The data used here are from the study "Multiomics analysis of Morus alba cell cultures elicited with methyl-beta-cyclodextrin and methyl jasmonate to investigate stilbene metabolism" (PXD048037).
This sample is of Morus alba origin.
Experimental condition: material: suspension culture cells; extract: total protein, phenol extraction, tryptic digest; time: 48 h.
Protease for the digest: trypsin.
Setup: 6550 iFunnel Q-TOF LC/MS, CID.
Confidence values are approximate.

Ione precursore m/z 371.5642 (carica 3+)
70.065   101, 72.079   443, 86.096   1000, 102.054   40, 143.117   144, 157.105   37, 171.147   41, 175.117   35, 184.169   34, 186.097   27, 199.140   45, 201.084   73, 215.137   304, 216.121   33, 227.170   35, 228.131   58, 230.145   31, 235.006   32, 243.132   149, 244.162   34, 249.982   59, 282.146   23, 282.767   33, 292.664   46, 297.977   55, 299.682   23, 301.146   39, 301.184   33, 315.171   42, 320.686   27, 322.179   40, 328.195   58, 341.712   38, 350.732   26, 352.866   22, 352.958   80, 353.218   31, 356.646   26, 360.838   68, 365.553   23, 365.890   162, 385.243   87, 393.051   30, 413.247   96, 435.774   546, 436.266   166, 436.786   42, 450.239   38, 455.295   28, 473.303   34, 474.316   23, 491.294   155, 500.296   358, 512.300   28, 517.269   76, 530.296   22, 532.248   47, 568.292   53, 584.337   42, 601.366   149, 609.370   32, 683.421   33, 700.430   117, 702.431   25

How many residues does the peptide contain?
10 residues.

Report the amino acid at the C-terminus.
Lysine, i.e. K.

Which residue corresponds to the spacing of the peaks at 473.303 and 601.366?
The gap comes to 128.063. The residue that fits is glutamine (Q), residue mass 128.059.

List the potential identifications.
IEAVVQTKPK
Estimated confidence: 0.85

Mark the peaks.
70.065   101 P immonium, 72.079   443 V immonium, 86.096   1000 L/I immonium, 102.054   40 E immonium, 143.117   144 ?, 157.105   37 ?, 171.147   41 internal VV-CO, 175.117   35 ?, 184.169   34 ?, 186.097   27 ?, 199.140   45 internal VV, 201.084   73 internal EA, 215.137   304 a2, 216.121   33 ?, 227.170   35 ?, 228.131   58 internal VQ, 230.145   31 ?, 235.006   32 ?, 243.132   149 b2, 244.162   34 y2, 249.982   59 ?, 282.146   23 ?, 282.767   33 ?, 292.664   46 ?, 297.977   55 ?, 299.682   23 ?, 301.146   39 ?, 301.184   33 y5++, 315.171   42 ?, 320.686   27 ?, 322.179   40 ?, 328.195   58 ?, 341.712   38 y6-H2O++, 350.732   26 ?, 352.866   22 ?, 352.958   80 ?, 353.218   31 ?, 356.646   26 ?, 360.838   68 ?, 365.553   23 prec-H2O+++, 365.890   162 prec-NH3+++, 385.243   87 a4, 393.051   30 ?, 413.247   96 b4, 435.774   546 y8++, 436.266   166 ?, 436.786   42 ?, 450.239   38 ?, 455.295   28 y4-H2O, 473.303   34 y4, 474.316   23 ?, 491.294   155 y9-H2O++, 500.296   358 y9++, 512.300   28 b5, 517.269   76 ?, 530.296   22 ?, 532.248   47 ?, 568.292   53 ?, 584.337   42 y5-NH3, 601.366   149 y5, 609.370   32 ?, 683.421   33 y6-NH3, 700.430   117 y6, 702.431   25 ?

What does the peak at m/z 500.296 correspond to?
Assignment for m/z 500.296: y9++, i.e. the last 9 residues (EAVVQTKPK), charge 2+.

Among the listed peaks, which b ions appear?
b2, b4 and b5.

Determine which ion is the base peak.
The identity of the m/z 86.096 peak is L/I immonium: the immonium ion of leucine or isoleucine.